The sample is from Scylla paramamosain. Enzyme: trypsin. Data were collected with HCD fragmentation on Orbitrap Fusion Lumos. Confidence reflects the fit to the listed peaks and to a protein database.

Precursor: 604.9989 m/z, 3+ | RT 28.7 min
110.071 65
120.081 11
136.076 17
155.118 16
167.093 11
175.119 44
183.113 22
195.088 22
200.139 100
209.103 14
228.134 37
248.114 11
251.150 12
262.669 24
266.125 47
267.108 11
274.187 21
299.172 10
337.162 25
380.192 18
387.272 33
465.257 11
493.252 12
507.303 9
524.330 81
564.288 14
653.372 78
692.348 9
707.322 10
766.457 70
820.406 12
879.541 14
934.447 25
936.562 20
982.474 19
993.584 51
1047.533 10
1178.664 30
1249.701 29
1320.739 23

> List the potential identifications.
NLAGHAAGQGGLLEHLVR (confidence 0.99)

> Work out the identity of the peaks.
200.139 = a2, 524.330 = y4, 653.372 = y5, 766.457 = y6, 110.071 = imm(H), 993.584 = y9, 266.125 = internal-AGH, 175.119 = y1, 228.134 = b2, 387.272 = y3, 1178.664 = y11, 1249.701 = y12, 934.447 = b11, 337.162 = internal-AGHA, 262.669 = y4++, 1320.739 = y13, 195.088 = internal-GH, 274.187 = y2, 936.562 = y8, 380.192 = internal-LEH, 564.288 = b6, 879.541 = y7, 209.103 = internal-HA, 820.406 = b9, 493.252 = b5, 251.150 = internal-HL, 465.257 = a5, 267.108 = internal-EH, 167.093 = internal-GH-CO, 299.172 = b3, 1047.533 = b12, 507.303 = y4-NH3, 692.348 = b8

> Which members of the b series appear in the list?
b2, b3, b5, b6, b8, b9, b11 and b12.

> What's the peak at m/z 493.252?
Identity of m/z 493.252: b5 - the first 5 residues (NLAGH), charge 1+.